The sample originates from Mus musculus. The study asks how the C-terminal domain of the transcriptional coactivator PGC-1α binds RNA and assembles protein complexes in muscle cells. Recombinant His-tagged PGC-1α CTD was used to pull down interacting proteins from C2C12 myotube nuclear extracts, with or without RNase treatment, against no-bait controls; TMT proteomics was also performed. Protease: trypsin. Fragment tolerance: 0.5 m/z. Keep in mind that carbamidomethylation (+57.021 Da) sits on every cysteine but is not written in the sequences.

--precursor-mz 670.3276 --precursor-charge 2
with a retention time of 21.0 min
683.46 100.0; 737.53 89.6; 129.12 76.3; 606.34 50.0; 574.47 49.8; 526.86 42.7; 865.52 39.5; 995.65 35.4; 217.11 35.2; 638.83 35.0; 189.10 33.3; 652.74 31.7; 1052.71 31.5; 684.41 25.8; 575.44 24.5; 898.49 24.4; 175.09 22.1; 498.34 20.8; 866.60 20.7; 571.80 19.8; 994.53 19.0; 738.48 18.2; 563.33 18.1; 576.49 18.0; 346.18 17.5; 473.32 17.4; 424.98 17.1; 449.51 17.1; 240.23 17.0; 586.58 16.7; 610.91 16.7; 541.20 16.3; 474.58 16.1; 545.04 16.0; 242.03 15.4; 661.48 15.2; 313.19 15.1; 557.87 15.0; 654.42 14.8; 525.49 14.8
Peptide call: SEEEKYTAVQR
Estimated confidence: 99%
Monoisotopic mass: 1338.6416 Da
Mass error: -0.7 ppm
Protein: Ataxin-2 (Atxn2, O70305)
Residues: 435-445
Protein's organism: Mus musculus
Residues whose order the peaks leave open: S1-E2, A8-Q10
Peaks accounted for:
  175.09 y1
  189.10 a2
  217.11 b2
  346.18 b3
  473.32 y4
  574.47 y5
  575.44 y5 iso1
  661.48 p-H2O++
  737.53 y6
  738.48 y6 iso1
  865.52 y7
  866.60 y7 iso1
  994.53 y8